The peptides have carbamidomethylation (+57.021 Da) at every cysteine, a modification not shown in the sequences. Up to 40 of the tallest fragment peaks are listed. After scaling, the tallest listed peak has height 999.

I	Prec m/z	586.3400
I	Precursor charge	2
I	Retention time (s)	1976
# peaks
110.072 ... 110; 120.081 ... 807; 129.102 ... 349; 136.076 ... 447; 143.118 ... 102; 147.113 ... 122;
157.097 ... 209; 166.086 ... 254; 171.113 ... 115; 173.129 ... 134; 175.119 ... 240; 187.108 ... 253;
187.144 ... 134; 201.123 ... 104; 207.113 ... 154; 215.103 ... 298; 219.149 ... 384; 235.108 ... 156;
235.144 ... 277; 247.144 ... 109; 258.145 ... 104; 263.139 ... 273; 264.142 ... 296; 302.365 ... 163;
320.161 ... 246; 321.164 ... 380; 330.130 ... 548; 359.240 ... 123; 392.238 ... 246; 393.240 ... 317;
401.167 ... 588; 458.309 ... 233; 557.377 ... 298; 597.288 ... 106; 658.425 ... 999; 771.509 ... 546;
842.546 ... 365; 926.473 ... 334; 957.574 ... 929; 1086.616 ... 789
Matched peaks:
175.119 → y1 +R
359.240 → y3 +AL
458.309 → y4 +V
557.377 → y5 +V
658.425 → y6 +T
771.509 → y7 +L
842.546 → y8 +A
957.574 → y9 +D
215.103 → b2 +AE(me)
330.130 → b3 +D
401.167 → b4 +A
597.288 → b6-H2O
187.108 → a2
143.118 → internal VA-CO
171.113 → internal VA
173.129 → internal TV-CO
201.123 → internal TV
Likeliest peptide: AE(me)DALTVVALR
Est. probability: 0.85
Other possibilities: none
Elemental formula: C51H90N14O17
Calculated mass: 1170.6608 Da
Error: +3.9 ppm
Share of listed intensity explained: 47%
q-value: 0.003
Stretches of unproven order: A1-E2, A9-L10

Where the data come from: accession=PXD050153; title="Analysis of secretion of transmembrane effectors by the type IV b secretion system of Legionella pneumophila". The sample was prepared from Legionella pneumophila. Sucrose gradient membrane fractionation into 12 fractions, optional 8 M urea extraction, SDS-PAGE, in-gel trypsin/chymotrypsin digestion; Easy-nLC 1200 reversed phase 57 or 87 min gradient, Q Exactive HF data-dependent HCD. Protease used: trypsin. Fragmentation | HCD.